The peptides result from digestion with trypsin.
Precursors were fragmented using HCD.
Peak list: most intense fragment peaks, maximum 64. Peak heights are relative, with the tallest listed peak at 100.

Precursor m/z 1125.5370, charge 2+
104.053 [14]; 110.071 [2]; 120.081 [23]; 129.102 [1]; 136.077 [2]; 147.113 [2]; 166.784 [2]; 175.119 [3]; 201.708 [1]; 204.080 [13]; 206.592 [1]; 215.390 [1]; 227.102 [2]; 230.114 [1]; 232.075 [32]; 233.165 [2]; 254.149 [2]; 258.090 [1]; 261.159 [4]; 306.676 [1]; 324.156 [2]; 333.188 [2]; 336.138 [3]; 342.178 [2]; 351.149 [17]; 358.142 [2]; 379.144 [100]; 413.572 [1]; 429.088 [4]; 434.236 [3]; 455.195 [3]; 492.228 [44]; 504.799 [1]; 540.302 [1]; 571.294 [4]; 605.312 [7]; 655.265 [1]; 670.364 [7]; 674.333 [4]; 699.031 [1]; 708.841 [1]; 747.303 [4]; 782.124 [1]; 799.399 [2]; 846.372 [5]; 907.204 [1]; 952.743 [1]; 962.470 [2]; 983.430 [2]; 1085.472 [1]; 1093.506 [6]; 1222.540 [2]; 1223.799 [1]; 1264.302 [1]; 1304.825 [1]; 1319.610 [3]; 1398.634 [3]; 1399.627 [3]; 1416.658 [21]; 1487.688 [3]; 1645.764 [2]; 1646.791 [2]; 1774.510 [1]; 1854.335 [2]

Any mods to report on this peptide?
Yes, the peptide bears carbamylation on the N-terminus.

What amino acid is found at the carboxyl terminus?
It is arginine (R).

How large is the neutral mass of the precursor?
2249.059 Da = 2 × (m/z − 1.00728).

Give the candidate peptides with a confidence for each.
[+43.0058]-GMFLISAAPPEMYEVHTASR
Chance of being right: 0.99

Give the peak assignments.
| m/z | ion |
|---|---|
| 379.144 | b3 |
| 492.228 | b4 |
| 232.075 | b2 |
| 120.081 | imm(F) |
| 1416.658 | y12 |
| 351.149 | a3 |
| 104.053 | imm(M) |
| 204.080 | a2 |
| 605.312 | b5 |
| 670.364 | y6 |
| 1093.506 | y9 |
| 571.294 | y5 |
| 674.333 | b6-H2O |
| 747.303 | PPEMYE internal |
| 261.159 | FL internal |
| 1487.688 | y13 |
| 434.236 | y4 |
| 175.119 | y1 |
| 455.195 | PPEM internal |
| 1319.610 | y11 |
| 1399.627 | y12-NH3 |
| 799.399 | y7 |
| 136.077 | imm(Y) |
| 358.142 | PEM internal |
| 233.165 | FL-CO internal |
| 227.102 | PE internal |
| 110.071 | imm(H) |
| 324.156 | PPE internal |
| 1645.764 | y15 |
| 962.470 | y8 |
| 333.188 | y3 |
| 230.114 | SAA internal |

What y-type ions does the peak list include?
y1, y3, y4, y5, y6, y7, y8, y9, y11, y12, y13 and y15.

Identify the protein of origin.
Rho guanine nucleotide exchange factor 2 (ARHGEF2, Q92974), residues 537 to 556.